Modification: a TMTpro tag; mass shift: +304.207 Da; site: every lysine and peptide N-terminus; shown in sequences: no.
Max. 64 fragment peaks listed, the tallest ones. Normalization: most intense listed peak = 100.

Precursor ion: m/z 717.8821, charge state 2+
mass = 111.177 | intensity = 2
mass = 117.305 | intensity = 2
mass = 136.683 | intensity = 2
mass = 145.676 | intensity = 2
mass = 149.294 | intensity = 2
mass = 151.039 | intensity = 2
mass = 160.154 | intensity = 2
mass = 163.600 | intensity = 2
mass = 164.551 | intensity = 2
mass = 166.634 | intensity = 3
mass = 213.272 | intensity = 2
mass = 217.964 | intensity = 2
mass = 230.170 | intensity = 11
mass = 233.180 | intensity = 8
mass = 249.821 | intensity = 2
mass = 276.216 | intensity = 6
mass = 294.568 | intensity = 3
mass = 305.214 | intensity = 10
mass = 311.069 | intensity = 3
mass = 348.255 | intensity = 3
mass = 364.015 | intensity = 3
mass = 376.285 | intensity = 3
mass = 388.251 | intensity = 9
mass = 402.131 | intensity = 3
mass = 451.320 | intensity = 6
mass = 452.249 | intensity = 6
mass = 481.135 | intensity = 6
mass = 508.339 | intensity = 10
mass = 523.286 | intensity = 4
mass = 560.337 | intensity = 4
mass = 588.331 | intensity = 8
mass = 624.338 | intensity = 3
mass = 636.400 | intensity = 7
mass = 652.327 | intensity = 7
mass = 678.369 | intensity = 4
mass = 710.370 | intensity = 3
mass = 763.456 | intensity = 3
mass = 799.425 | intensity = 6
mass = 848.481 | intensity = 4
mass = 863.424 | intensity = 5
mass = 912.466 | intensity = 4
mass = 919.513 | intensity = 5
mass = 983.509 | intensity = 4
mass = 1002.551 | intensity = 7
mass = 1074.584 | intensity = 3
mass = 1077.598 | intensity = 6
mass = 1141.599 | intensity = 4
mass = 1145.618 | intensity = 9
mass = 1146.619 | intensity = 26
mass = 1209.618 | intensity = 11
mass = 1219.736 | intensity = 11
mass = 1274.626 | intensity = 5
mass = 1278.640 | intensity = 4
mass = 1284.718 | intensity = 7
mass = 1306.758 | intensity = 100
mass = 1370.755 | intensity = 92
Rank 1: M[+15.9949]AEM[+15.9949]QGK, probability 0.90
Modifications: oxidation on M1 and oxidation on M4; Theoretical neutral mass: 1433.7504 Da; Error: -0.5 ppm; Intensity explained: 18%; Measured neutral mass: 1433.750 Da; Order not fixed by the main ion series: none
Peak annotations:
| m/z | ion |
|---|---|
| 305.214 | tag ion |
| 508.339 | y2 |
| 588.331 | b3-CH4SO |
| 652.327 | b3 |
| 636.400 | y3 |
| 451.320 | y1 |
| 452.249 | b1 |
| 919.513 | y6-CH4SO |
| 863.424 | b5-CH4SO |
| 848.481 | y5-CH4SO |
| 983.509 | y6 |
| 912.466 | y5 |
| 523.286 | b2 |
| 624.338 | a3 |

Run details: The sample comes from Mus musculus. Conditions of this sample: strain: C57BL/6J; genotype: wild type; mixed in run: ages 6, 15, 24 and 30 months. Digestion: trypsin. Spectra from Orbitrap Fusion Lumos.